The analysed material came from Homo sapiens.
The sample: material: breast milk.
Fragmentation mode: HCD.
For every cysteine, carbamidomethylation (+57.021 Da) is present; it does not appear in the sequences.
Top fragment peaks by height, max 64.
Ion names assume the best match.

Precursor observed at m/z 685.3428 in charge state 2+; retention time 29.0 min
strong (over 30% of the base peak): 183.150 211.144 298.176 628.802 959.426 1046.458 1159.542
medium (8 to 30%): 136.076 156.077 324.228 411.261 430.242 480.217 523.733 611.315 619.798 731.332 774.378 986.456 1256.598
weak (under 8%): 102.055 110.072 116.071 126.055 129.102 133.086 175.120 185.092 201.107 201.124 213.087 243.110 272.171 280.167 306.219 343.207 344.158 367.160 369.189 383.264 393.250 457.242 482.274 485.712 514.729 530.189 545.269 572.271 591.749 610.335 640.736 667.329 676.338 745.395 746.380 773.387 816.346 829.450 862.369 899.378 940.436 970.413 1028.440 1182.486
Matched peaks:
- y1, 175.120
- y2, 272.171
- y3, 343.207
- y4, 430.242
- y5, 545.269
- y7, 731.332
- y8, 862.369
- y9, 959.426
- y9++, 480.217
- y10, 1046.458
- y10++, 523.733
- y11, 1159.542
- y12, 1256.598
- y12++, 628.802
- b2, 211.144
- b3, 324.228
- b4, 411.261
- y10-H2O, 1028.440
- y10-H2O++, 514.729
- y12-H2O++, 619.798
- b3-H2O, 306.219
- b4-H2O, 393.250
- a2, 183.150
- a4, 383.264
- prec-H2O++, 676.338
- internal SP, 185.092
- internal LS, 201.124
- internal PLS-H2O, 280.167
- internal PLS, 298.176
- internal PMGED, 530.189
- E immonium, 102.055
Peptide: IPLSPMGEDSAPR
Est. probability: 99%
PTMs: none
Theoretical neutral mass: 1368.6708 Da
Mass error: +0.2 ppm
Bonds covered: 11 of 12
Protein match: Butyrophilin subfamily 1 member A1 (BTN1A1, Q13410)
Protein positions: 495-507
Stretches of unproven order: G7-E8